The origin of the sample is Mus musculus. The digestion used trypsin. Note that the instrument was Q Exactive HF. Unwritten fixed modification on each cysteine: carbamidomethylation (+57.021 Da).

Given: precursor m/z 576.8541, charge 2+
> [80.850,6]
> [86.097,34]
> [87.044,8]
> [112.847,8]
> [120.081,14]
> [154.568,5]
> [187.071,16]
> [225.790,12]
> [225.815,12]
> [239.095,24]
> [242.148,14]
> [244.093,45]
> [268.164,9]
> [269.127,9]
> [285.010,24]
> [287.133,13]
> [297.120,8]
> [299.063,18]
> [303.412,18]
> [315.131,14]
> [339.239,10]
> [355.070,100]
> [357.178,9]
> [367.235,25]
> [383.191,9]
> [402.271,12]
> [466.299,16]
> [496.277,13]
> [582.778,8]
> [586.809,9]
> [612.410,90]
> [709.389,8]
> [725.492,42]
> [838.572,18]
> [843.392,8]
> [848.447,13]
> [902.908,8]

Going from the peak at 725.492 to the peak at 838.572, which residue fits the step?
Observed 113.080, residue mass 113.084, matched to leucine or isoleucine (L/I).

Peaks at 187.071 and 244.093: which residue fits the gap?
Spacing 57.022 -> glycine (G), residue mass 57.021.

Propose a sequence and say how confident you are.
#1 ADGALLPIGVVK: high

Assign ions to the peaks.
612.410 → y6
244.093 → b3
725.492 → y7
86.097 → imm L/I
367.235 → internal PIGV
838.572 → y8
187.071 → b2
466.299 → internal PIGVV
315.131 → b4
242.148 → internal GAL
287.133 → a4
402.271 → y4
357.178 → internal DGAL
268.164 → internal PIG
297.120 → b4-H2O

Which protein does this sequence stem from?
Intercellular adhesion molecule 1 (Icam1, P13597), residues 438 to 449.

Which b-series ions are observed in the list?
b2, b3 and b4.